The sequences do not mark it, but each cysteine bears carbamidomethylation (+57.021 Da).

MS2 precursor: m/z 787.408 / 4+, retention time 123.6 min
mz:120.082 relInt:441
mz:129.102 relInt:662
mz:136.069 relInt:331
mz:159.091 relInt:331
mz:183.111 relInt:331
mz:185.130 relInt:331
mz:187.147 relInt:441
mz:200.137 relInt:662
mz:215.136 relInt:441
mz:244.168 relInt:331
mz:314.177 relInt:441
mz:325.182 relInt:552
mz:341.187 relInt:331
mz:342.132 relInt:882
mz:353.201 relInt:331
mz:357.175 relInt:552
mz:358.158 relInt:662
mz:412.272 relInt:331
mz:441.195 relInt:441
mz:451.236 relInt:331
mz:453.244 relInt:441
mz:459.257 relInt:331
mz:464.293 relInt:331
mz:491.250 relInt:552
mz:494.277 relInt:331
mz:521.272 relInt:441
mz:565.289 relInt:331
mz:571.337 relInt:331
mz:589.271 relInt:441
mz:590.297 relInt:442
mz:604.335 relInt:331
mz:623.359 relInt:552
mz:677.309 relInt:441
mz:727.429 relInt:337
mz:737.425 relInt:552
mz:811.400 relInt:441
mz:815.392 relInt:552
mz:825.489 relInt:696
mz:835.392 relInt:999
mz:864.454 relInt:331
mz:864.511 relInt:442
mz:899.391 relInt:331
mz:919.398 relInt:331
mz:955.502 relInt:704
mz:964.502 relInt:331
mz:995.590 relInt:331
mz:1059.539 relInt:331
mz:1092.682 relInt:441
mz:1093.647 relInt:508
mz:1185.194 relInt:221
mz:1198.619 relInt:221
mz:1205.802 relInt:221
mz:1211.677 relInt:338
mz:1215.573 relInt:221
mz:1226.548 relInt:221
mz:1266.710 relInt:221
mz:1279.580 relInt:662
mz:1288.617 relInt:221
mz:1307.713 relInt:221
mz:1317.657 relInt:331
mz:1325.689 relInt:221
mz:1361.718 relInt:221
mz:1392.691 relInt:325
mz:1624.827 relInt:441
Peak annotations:
F immonium	120.082
y(1)-H2O	129.102
b(2)-NH3	183.111
b(2)	200.137
b(4)	494.277
y(4)	521.272
y(15)+++	623.359
b(7)	835.392
b(11)	1279.580
b(12)	1392.691
y(13)-NH3	1624.827
Best match: AKFFPEDVTDELIQDITQKLFFM[+15.9949]QVK [low, 60%]
Precursor neutral mass: 3145.603 Da

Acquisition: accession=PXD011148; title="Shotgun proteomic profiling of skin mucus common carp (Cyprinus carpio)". Origin (species): Cyprinus carpio. Protease used: trypsin. Measured on TripleTOF 5600.